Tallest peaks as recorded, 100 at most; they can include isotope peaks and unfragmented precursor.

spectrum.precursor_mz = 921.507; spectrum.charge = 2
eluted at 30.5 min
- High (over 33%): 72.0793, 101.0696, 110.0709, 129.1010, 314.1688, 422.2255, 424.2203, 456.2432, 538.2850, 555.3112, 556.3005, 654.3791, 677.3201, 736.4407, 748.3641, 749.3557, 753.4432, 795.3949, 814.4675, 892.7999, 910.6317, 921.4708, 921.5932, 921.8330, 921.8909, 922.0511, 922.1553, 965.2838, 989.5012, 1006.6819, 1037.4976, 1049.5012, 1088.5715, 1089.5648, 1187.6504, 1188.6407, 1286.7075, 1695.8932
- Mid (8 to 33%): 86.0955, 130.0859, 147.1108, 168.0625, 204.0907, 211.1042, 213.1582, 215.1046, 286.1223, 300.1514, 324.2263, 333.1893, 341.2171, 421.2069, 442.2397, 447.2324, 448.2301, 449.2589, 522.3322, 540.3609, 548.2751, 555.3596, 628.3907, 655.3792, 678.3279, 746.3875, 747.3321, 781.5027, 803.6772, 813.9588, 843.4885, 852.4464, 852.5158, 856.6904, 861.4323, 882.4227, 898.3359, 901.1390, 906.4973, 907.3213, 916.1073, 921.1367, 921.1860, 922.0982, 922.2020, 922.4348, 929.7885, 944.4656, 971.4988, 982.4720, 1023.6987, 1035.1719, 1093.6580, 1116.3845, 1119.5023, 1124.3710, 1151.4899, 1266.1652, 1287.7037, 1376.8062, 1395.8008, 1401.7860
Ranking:
* VDVQLVVVQLAETNWK at M+1 (90%)
Elemental formula: C84H137N21O25; Monoisotopic mass: 1840.0094 Da; Share of listed intensity explained: 42%; Cleavages seen: 13 of 15; Neutral mass: 1840.999 Da (M+1 peak)
Peak identities:
72.0793	V immonium
86.0955	L/I immonium
101.0696	Q immonium
129.1010	y1-H2O+
130.0859	y1-NH3+
147.1108	y1+
215.1046	b2+
314.1688	b3+
333.1893	y2+
341.2171	internal-VQL
424.2203	b4-H2O+
447.2324	y3+
456.2432	internal-DVQL
538.2850	b5-NH3+
548.2751	y4+
555.3112	b5+
654.3791	b6+
655.3792	b6+ iso1
677.3201	y5+
678.3279	y5+ iso1
748.3641	y6+
753.4432	b7+
813.9588	y14++
814.4675	y14++ iso1
852.5158	b8+
861.4323	y7+
971.4988	y8-H2O+
989.5012	y8+
1088.5715	y9+
1093.6580	b10+
1187.6504	y10+
1286.7075	y11+
1287.7037	y11+ iso1

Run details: Enzyme: trypsin. Fragmentation method: CID.